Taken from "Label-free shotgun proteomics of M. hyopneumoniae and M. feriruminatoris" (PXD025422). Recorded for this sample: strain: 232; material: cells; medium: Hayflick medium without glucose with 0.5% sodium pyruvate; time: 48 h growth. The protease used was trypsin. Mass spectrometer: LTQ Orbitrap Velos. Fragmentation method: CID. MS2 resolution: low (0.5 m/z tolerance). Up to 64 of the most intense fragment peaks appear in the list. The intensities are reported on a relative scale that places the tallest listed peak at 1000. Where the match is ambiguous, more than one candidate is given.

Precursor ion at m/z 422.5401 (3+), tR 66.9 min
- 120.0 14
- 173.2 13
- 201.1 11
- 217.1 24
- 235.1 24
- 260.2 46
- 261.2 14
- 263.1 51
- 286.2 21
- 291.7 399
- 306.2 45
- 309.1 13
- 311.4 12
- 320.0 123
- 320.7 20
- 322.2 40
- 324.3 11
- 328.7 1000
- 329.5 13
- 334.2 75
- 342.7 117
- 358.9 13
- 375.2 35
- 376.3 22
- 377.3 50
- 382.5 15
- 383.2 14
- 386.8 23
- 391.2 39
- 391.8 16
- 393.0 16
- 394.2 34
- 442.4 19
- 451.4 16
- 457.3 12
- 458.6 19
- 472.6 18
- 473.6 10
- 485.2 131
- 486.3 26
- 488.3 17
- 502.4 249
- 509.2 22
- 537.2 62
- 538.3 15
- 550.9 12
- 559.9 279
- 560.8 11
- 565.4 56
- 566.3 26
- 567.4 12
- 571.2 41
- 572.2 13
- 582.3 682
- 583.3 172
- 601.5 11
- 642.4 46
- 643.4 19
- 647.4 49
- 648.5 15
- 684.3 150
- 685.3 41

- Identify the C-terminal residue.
  R = arginine.

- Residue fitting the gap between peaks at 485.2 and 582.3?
  The two peaks differ by 97.1; this matches proline (P), residue mass 97.1.

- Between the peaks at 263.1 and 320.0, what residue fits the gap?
  gap=56.9; residue=glycine (G); residue mass=57.0

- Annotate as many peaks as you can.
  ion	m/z
y2+ +FR	322.2
y3+ +Y	485.2
y4+ +P	582.3
y4++	291.7
y8++	502.4
y9++ +D	559.9
b2+ +FD	263.1
b3+ +G	320.0
b5+ +HN	571.2
b5++	286.2
b6+ +I	684.3
b6++	342.7
b7++ +P	391.2
y4-NH3+	565.4
a2+	235.1
y3+ iso1	486.3
y4-NH3+ iso1	566.3
b5+ iso1	572.2
y4+ iso1	583.3
b6+ iso1	685.3

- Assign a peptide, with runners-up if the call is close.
  1. FDGHNIPYFR	99%

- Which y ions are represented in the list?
  y2, y3, y4, y8 and y9.

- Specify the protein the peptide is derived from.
  DNA 3'-5' helicase (pcrA, Q600N7, Mesomycoplasma hyopneumoniae), residues 398 to 407.

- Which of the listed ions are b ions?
  b2, b3, b5, b6 and b7.

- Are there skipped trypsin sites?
  Zero missed sites.